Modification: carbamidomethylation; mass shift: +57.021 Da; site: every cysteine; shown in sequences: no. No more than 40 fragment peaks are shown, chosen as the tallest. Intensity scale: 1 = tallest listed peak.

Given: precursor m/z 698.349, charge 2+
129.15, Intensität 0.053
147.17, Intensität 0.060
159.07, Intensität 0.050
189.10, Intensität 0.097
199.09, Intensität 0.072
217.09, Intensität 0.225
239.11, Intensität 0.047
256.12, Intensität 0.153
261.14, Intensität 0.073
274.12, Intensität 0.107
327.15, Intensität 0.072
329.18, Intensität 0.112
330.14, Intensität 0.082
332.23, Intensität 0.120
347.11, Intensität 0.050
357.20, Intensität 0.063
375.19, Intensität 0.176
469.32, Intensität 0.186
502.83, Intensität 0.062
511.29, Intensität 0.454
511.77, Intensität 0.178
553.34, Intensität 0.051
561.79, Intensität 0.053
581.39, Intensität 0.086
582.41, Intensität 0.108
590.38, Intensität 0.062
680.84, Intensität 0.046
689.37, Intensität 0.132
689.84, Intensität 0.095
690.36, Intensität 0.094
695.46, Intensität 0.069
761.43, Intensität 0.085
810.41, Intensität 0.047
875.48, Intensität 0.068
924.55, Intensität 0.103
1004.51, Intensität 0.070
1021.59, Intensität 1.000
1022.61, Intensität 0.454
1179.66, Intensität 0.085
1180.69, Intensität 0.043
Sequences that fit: {"DTGTPNDILHANK": "secure, 99%"}
Modifications: none
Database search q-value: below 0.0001
Species: Nitrosopumilus maritimus
Neutral mass: 1394.683 Da
Order not fixed by the main ion series: D1-T2
Ion assignments:
m/z 1021.59: y9
m/z 1022.61: y9 iso1
m/z 511.29: y9^2
m/z 217.09: b2
m/z 469.32: y4
m/z 375.19: b4
m/z 256.12: b3-18
m/z 689.37: precursor-18^2
m/z 332.23: y3
m/z 582.41: y5
m/z 274.12: b3
m/z 924.55: y8
m/z 189.10: a2
m/z 581.39: y11-18^2
m/z 1179.66: y11
m/z 261.14: y2
m/z 199.09: b2-18
m/z 1004.51: y9-17
m/z 695.46: y6
m/z 357.20: b4-18
m/z 590.38: y11^2
m/z 147.17: y1
m/z 561.79: y10^2
m/z 129.15: y1-18
m/z 347.11: a4
m/z 810.41: y7
m/z 1180.69: y11 iso1

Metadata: Source organism: Nitrosopumilus maritimus SCM1. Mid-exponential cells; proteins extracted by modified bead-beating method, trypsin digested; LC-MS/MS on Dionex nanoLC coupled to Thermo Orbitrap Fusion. Conditions of this sample: strain: SCM1; material: whole cells; medium: trace metal clean medium with 1 mM ammonia. Enzyme: trypsin. Recorded on Orbitrap Fusion. Expect fragment mass errors of up to 0.5 m/z.